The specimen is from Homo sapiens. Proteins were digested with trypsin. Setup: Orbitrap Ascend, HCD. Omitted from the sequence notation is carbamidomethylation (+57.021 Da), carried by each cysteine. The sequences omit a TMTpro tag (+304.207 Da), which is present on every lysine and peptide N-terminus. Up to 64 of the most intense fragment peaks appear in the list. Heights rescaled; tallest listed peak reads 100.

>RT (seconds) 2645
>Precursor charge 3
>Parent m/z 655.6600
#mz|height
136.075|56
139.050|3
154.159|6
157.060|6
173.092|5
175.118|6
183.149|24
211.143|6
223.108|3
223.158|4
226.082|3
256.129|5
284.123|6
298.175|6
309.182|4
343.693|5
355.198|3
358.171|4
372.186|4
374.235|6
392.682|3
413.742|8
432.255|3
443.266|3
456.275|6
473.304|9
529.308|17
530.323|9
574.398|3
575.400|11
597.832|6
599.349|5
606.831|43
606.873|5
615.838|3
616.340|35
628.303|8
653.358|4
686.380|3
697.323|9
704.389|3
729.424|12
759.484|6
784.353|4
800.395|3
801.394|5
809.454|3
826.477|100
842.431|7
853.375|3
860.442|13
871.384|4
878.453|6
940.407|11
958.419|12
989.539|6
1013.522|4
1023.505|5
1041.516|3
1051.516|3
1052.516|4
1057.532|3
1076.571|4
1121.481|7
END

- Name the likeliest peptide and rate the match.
  S[Phospho]VGSSSSYPISPAVSR
Conf.: 99%
Not ruled out: none in contention

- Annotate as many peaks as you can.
  826.477: y8; 136.075: imm Y; 616.340: y6; 183.149: PI-28 internal; 529.308: y5; 729.424: y7; 958.419: b7-18; 697.323: b4-18; 530.323: b3-98; 473.304: b2-98; 413.742: y8^2; 628.303: b3; 1121.481: b8-18; 878.453: b7-98; 298.175: PIS internal; 211.143: PI internal; 989.539: y9; 175.118: y1; 256.129: SPA internal; 1076.571: y10; 871.384: b6-18; 784.353: b5-18; 809.454: y8-17; 355.198: SPAV internal; 1041.516: b8-98; 704.389: b5-98; 432.255: y4

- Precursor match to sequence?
  m/z calculated: 655.6598. Resulting error: +0.3 ppm.

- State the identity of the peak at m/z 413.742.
  The peak at m/z 413.742 is y8^2: the last 8 residues (PISPAVSR), charge 2+.